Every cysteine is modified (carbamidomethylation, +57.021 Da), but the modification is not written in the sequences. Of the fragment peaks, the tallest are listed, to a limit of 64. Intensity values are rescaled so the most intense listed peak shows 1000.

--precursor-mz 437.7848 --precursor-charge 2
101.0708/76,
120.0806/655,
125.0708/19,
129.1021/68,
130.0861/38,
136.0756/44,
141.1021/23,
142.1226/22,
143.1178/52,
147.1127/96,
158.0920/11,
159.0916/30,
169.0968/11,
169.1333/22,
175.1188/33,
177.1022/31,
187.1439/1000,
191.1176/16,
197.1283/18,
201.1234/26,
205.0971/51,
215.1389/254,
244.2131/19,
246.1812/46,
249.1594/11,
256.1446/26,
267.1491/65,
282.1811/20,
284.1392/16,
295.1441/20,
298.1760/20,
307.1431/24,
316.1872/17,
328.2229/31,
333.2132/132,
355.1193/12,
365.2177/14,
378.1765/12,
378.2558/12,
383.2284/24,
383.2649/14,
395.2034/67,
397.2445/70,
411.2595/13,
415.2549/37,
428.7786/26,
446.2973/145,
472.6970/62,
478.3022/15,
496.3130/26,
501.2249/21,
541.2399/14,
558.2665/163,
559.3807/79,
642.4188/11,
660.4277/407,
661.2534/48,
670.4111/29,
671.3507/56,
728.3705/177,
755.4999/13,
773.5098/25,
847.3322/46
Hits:
1. TLTIISVK, 0.99
Modifications: none
Monoisotopic mass: 873.5535 Da
Mass error: +1.7 ppm
Share of listed intensity explained: 54%
From protein: 60S ribosomal protein L23, putative (EHI_051710, C4LVB0)
Position in protein: 36-43
Protein's organism: Entamoeba histolytica
Order not shown by the fragments: none
Fragment ions:
101.0708/76 [?],
120.0806/655 [?],
125.0708/19 [?],
129.1021/68 [y1-H2O],
130.0861/38 [y1-NH3],
136.0756/44 [?],
141.1021/23 [?],
142.1226/22 [?],
143.1178/52 [?],
147.1127/96 [y1],
158.0920/11 [?],
159.0916/30 [?],
169.0968/11 [?],
169.1333/22 [?],
175.1188/33 [?],
177.1022/31 [?],
187.1439/1000 [a2],
191.1176/16 [?],
197.1283/18 [b2-H2O],
201.1234/26 [IS internal],
205.0971/51 [?],
215.1389/254 [b2],
244.2131/19 [?],
246.1812/46 [y2],
249.1594/11 [?],
256.1446/26 [?],
267.1491/65 [?],
282.1811/20 [?],
284.1392/16 [?],
295.1441/20 [?],
298.1760/20 [b3-H2O],
307.1431/24 [?],
316.1872/17 [b3],
328.2229/31 [LTI internal],
333.2132/132 [y3],
355.1193/12 [?],
365.2177/14 [?],
378.1765/12 [?],
378.2558/12 [y7-H2O²⁺],
383.2284/24 [?],
383.2649/14 [?],
395.2034/67 [?],
397.2445/70 [?],
411.2595/13 [b4-H2O],
415.2549/37 [TIIS internal],
428.7786/26 [prec-H2O²⁺],
446.2973/145 [y4],
472.6970/62 [?],
478.3022/15 [?],
496.3130/26 [?],
501.2249/21 [?],
541.2399/14 [?],
558.2665/163 [?],
559.3807/79 [y5],
642.4188/11 [y6-H2O],
660.4277/407 [y6],
661.2534/48 [?],
670.4111/29 [?],
671.3507/56 [?],
728.3705/177 [?],
755.4999/13 [y7-H2O],
773.5098/25 [y7],
847.3322/46 [?]
Likely interfering peptide: FGLYGYR (2+, m/z 438.22): y1 175.1188, b2 205.0971, y3 395.2034, y4 558.2665, y5 671.3507, y6 728.3705

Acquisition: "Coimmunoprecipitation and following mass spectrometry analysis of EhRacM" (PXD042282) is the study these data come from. Source organism: Entamoeba histolytica HM-1:IMSS. Experimental condition: strain: HM-1:IMSS; material: trophozoites; genotype: empty vector (pEhEx-HA mock); treatment: DSP crosslinking; medium: BIS medium; extract: anti-HA co-immunoprecipitation eluate. Proteins were digested with trypsin. MS instrument: Orbitrap Fusion Lumos.